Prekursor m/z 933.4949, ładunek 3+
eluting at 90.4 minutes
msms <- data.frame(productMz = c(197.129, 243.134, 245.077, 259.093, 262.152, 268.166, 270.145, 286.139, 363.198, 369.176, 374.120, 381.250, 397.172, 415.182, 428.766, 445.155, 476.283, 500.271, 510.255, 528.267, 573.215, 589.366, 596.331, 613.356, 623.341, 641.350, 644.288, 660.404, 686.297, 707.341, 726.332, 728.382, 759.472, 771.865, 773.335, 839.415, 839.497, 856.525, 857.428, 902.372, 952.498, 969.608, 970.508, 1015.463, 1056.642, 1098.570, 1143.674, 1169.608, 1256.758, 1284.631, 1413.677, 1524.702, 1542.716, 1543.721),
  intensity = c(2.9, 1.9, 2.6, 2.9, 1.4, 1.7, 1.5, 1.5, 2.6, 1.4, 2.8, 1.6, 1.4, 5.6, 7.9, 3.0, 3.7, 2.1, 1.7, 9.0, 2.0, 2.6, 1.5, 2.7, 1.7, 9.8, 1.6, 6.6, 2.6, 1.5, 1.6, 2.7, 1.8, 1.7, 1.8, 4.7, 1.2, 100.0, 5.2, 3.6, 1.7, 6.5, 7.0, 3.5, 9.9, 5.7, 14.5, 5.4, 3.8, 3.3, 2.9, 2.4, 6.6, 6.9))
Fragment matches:
197.129 internal PV
243.134 internal LE
245.077 internal DE
259.093 internal EE
262.152 y2
268.166 internal PVA
286.139 b3
363.198 y3
374.120 internal DEE
381.250 internal IPVA
397.172 b4-H2O
415.182 b4
428.766 y8^2
445.155 internal ADEE
476.283 y4
500.271 a5
510.255 b5-H2O
528.267 b5
589.366 y5
613.356 a6
623.341 b6-H2O
641.350 b6
660.404 y6
728.382 b7
759.472 y7
839.415 b8-H2O
839.497 y8-NH3
856.525 y8
857.428 b8
952.498 b9-H2O
969.608 y9
970.508 b9
1056.642 y10
1098.570 b10
1143.674 y11
1169.608 b11
1256.758 y12
1284.631 b12
1413.677 b13
1524.702 b14-H2O
1542.716 b14
1543.721 b14 13C
Interpretation: N(+0.98)GLELLSELQADEELSSIPVALLTSR
Probability: 0.99
Modified residues: deamidation on N1
Elemental formula: C121H204N30O45
Bonds covered: 22 of 25
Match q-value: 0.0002
Protein match: histidine kinase (slr0322, Q55527)
Species: Synechocystis sp.
Order not fixed by the main ion series: N1-L3, S25-R26

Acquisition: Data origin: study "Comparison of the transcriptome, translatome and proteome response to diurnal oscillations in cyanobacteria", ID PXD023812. Sample source (organism): Synechocystis sp. PCC 6803 substr. GT-I. Conditions of this sample: strain: PCC 6803 substrain GT-I; material: cells; medium: BG-11; setting: turbidostat photobioreactor, artificial day-night light regime, 7% CO2. enzyme=trypsin. Instrument: Q Exactive HF; fragmentation: HCD.